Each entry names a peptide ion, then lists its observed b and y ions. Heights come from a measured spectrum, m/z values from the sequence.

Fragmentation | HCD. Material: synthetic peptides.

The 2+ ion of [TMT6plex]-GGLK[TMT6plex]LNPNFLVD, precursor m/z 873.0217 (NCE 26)
(233.113, 10) = y(2)
(521.345, 90) = b(6)++
(569.871, 10) = b(7)++
(626.893, 130) = b(8)++
(700.427, 470) = b(9)++
(704.361, 60) = y(6)
(756.969, 900) = b(10)++
(806.503, 1000) = b(11)++
(814.555, 20) = b(4)
(818.404, 10) = y(7)
(927.639, 40) = b(5)
(1041.682, 170) = b(6)
(1252.778, 20) = b(8)
(1288.746, 10) = y(9)
(1399.846, 10) = b(9)

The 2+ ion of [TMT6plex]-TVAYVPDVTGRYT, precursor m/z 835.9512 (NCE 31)
(283.129, 130) = y(2)
(331.218, 1000) = b(1)
(430.286, 800) = b(2)
(439.230, 30) = y(3)
(454.727, 10) = y(8)++
(496.251, 70) = y(4)
(501.323, 840) = b(3)
(597.299, 80) = y(5)
(664.387, 800) = b(4)
(694.890, 440) = b(11)++
(696.367, 930) = y(6)
(763.455, 880) = b(5)
(776.422, 130) = b(12)++
(811.394, 30) = y(7)
(908.447, 470) = y(8)
(975.535, 330) = b(7)
(1007.516, 120) = y(9)
(1074.603, 50) = b(8)
(1170.579, 140) = y(10)
(1175.651, 20) = b(9)
(1232.672, 10) = b(10)
(1241.616, 150) = y(11)
(1340.684, 90) = y(12)

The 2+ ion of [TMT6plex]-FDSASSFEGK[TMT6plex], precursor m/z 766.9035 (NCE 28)
(376.276, 200) = y(1)
(377.239, 290) = b(1)
(433.297, 760) = y(2)
(492.266, 1000) = b(2)
(562.340, 250) = y(3)
(579.298, 310) = b(3)
(650.335, 310) = b(4)
(709.408, 260) = y(4)
(737.367, 260) = b(5)
(796.440, 330) = y(5)
(824.399, 240) = b(6)
(883.472, 350) = y(6)
(954.509, 200) = y(7)
(971.467, 170) = b(7)
(1041.541, 640) = y(8)
(1100.510, 340) = b(8)
(1156.568, 330) = y(9)
(1157.531, 220) = b(9)